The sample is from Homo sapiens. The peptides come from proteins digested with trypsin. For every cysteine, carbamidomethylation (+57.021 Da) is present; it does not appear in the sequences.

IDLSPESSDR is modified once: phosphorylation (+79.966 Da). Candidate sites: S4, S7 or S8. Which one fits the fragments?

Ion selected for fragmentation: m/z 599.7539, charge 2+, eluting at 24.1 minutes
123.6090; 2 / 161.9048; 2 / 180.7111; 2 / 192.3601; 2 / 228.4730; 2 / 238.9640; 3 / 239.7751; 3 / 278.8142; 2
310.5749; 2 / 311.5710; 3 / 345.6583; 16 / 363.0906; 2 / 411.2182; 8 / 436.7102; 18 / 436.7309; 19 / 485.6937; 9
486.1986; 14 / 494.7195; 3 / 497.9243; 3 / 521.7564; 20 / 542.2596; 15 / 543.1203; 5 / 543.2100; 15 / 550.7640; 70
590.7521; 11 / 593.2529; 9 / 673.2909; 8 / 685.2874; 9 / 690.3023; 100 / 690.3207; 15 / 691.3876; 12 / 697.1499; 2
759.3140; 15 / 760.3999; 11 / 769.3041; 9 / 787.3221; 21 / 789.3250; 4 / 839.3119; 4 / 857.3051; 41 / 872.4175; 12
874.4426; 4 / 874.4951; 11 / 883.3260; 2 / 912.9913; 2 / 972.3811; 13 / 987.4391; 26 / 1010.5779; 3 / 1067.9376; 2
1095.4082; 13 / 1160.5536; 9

The site is S4: IDLS[+79.9663]PESSDR. Localization to S4 is in line with y6^2 at 345.6583, y5 at 593.2529 and y6 at 690.3023; localization to S7 is not. Checked against y6^2 at 345.6583, y5 at 593.2529 and y6 at 690.3023: S4 fits, no fit for S8.

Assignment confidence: firm
Matched peaks: 593.2529 y5; 690.3023 y6; 345.6583 y6^2; 857.3051 y7; 485.6937 y8^2; 543.2100 y9^2; 673.2909 y6-NH3; 759.3140 y7-H3PO4; 872.4175 y8-H3PO4; 436.7102 y8-H3PO4^2; 987.4391 y9-H3PO4; 411.2182 b4-H3PO4; 550.7640 prec-H3PO4^2; 590.7521 prec-H2O^2